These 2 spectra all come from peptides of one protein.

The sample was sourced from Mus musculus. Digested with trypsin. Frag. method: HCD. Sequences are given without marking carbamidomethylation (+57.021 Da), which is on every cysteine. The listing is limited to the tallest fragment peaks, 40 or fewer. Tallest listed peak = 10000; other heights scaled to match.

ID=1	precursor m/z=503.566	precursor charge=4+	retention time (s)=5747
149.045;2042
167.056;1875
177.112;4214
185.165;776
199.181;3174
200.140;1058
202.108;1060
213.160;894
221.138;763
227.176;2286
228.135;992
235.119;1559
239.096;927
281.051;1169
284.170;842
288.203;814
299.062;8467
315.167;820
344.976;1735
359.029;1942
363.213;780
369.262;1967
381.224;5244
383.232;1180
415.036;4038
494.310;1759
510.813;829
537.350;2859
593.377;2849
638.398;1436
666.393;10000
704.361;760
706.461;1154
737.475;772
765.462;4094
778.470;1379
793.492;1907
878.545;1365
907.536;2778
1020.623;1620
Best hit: VRIPAEVLILNSIVLPHK
Probability: 99%
Peaks accounted for: int. VL-CO = 185.165 | int. LI-CO = 199.181 | int. LN-CO = 200.140 | int. VL = 213.160 | int. LI = 227.176 | int. LN = 228.135 | int. PH = 235.119 | y(2) = 284.170 | int. LNS = 315.167 | y(3)-H2O = 363.213 | b(3) = 369.262 | y(3) = 381.224 | b(7)++ = 383.232 | y(4) = 494.310 | y(9)++ = 510.813 | b(5) = 537.350 | y(5) = 593.377 | a(6) = 638.398 | b(6) = 666.393 | y(6) = 706.461 | b(7) = 765.462 | y(7) = 793.492 | b(8) = 878.545 | y(8) = 907.536 | y(9) = 1020.623

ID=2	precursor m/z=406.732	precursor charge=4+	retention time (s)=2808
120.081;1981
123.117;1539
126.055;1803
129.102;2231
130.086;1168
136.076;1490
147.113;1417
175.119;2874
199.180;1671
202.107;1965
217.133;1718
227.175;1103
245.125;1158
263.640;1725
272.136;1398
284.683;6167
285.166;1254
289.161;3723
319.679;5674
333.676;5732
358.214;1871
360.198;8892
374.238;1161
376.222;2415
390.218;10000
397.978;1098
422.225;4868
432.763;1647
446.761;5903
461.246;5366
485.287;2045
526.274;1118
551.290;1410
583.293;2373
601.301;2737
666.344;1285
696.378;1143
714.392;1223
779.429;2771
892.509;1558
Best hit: QRHPFLLLGTTANR
Probability: 99%
Peaks accounted for: immonium F = 120.081 | y(1) = 175.119 | int. LL-CO = 199.180 | int. LL = 227.175 | y(2)-NH3 = 272.136 | b(2) = 285.166 | y(2) = 289.161 | b(5)++ = 333.676 | int. PFL = 358.214 | y(3) = 360.198 | b(6)++ = 390.218 | b(3) = 422.225 | b(7)++ = 446.761 | y(4) = 461.246 | y(6)-H2O = 601.301 | b(5) = 666.344 | y(7)-H2O = 714.392 | b(6) = 779.429 | b(7) = 892.509

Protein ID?
Mannose-1-phosphate guanylyltransferase regulatory subunit alpha (Gmppa, Q922H4).

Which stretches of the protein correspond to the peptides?
QRHPFLLLGTTANR (133-146), VRIPAEVLILNSIVLPHK (391-408).

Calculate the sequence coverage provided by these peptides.
Of the 420 residues in the protein, the peptides cover 32, or 8%.